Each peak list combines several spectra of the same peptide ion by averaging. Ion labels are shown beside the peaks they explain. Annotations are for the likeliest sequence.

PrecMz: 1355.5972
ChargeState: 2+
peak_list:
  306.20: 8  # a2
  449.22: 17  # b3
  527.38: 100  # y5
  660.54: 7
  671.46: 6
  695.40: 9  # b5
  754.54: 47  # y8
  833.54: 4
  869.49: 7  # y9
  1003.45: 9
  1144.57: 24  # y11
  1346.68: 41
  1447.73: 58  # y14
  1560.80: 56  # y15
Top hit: FWDMDNNNILTTTDC[+57.0215]DGGLPASPR (90%)
Bonds covered: 8 of 23 | Order not fixed by the main ion series: F1-D3, M4-D5, N6-I9, D14-C15, G17-L19, P20-R24

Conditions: Organism(s): Zea mays. Precursor fragmentation: HCD. The fragment scans are low resolution (about ±0.5 m/z).